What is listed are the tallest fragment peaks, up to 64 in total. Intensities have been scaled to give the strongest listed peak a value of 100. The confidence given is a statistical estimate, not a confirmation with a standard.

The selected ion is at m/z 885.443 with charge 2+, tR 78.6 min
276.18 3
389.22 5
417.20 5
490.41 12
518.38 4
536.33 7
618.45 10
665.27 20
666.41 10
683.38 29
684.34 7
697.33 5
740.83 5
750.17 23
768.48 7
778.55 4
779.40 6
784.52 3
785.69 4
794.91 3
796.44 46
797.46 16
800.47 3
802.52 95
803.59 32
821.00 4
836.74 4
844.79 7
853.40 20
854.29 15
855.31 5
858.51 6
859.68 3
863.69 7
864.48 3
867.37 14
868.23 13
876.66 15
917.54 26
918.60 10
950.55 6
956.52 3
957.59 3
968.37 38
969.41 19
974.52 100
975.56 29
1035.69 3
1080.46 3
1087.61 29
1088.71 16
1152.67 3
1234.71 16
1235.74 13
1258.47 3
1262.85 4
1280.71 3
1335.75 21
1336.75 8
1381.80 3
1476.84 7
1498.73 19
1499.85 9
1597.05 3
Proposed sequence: [Carbamidomethyl]-ITYTM[Oxidation]IGDPSQTITR
Probability: 0.80
Neutral mass: 1768.871 Da
What each peak is: 276.18 = y2 | 389.22 = y3 | 417.20 = b3-18 | 490.41 = y4 | 518.38 = b4-18 | 536.33 = b4 | 618.45 = y5 | 665.27 = b5-18 | 666.41 = b5-18 M+1 | 683.38 = b5 | 684.34 = b5 M+1 | 750.17 = y13^2 | 768.48 = a6 | 778.55 = b6-18 | 779.40 = b6-17 | 784.52 = y7-18 | 796.44 = b6 | 797.46 = b6 M+1 | 800.47 = y14^2 | 802.52 = y7 | 803.59 = y7 M+1 | 853.40 = b7 | 876.66 = p-18^2 | 917.54 = y8 | 918.60 = y8 M+1 | 950.55 = b8-18 | 956.52 = y9-18 | 968.37 = b8 | 969.41 = b8 M+1 | 974.52 = y9 | 975.56 = y9 M+1 | 1087.61 = y10 | 1088.71 = y10 M+1 | 1152.67 = b10 | 1234.71 = y11 | 1235.74 = y11 M+1 | 1280.71 = b11 | 1335.75 = y12 | 1336.75 = y12 M+1 | 1381.80 = b12 | 1476.84 = b13-18 | 1498.73 = y13 | 1499.85 = y13 M+1

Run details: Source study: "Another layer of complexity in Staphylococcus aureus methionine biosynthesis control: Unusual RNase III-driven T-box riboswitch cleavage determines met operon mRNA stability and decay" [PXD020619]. The sample analysed here came from Staphylococcus aureus subsp. aureus str. Newman. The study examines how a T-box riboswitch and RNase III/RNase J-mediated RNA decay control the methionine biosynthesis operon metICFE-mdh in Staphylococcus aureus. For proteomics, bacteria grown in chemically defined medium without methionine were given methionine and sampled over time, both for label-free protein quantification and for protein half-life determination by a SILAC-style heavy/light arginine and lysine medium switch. Conditions of this sample: strain: Newman; material: cells; medium: chemically defined medium without methionine; treatment: methionine addition after methionine deprivation; dose: 10 mM methionine; time: 60 min after methionine addition; method: Orbitrap Elite, label-free. The proteins were cleaved with trypsin. Peptide fragmentation: CID. Fragment m/z values are accurate only to about 0.5.